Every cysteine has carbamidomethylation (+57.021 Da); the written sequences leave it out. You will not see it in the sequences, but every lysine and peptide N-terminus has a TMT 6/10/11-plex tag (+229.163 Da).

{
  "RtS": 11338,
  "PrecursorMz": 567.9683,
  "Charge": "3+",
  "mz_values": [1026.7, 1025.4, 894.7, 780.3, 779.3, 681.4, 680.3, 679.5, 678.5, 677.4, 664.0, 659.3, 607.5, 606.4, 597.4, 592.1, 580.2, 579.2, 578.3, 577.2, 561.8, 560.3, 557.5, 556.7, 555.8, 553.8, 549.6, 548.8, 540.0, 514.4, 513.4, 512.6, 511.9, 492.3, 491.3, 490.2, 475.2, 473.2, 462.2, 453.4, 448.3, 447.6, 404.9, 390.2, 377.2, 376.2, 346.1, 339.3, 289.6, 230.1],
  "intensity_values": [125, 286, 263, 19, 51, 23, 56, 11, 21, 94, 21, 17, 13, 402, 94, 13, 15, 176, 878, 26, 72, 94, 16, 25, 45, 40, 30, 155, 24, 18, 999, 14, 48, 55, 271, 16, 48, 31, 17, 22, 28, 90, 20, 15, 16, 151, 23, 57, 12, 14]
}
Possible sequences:
#1 GS[Phospho]LIVDMVSDK, probability 99%
PTMs: phosphorylation on S2 | Chemical formula: C65[13C]8H127N14[15N]2O25PS | Intensity explained: 78% | Backbone bonds with an ion: 7 of 10 | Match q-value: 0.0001 | From protein: Glutamate receptor ionotropic, NMDA 2A (Grin2a, P35436) | Protein's organism: Mus musculus | Stretches of unproven order: G1-I4
Annotated peaks: y4 2+ 339.3, y1 376.2, y1 13C 377.2, y5 2+ 404.9, b6 2+ 447.6, y2-H2O 473.2, y2 491.3, y2 13C 492.3, y7 2+ 511.9, b7 2+ 513.4, b8-H2O 2+ 553.8, y3-H2O 560.3, y3 578.3, y3 13C 579.2, b9-H2O 2+ 597.4, b9 2+ 606.4, b10 2+ 664.0, y4 677.4, y4 13C 678.5, b4 680.3, b5 779.3, b5 13C 780.3, b7 1025.4

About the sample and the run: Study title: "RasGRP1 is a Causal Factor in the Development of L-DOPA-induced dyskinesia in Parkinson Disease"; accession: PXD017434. Material from Mus musculus was analysed. Striatum lysed in RIPA, acetone precipitated, reduced/alkylated, trypsin digested, TMT labelled and pooled; phosphopeptides enriched with Fe-NTA; nanoLC on PepMap C18 (240 min gradient), Orbitrap Fusion SPS-MS3. Conditions of this sample: material: striatum; treatment: L-DOPA; extract: phosphopeptide enrichment (Fe-NTA). Proteolytic enzyme: trypsin. The fragmentation method was CID, and the measurements were made on Orbitrap Fusion. Fragment tolerance: 0.5 m/z.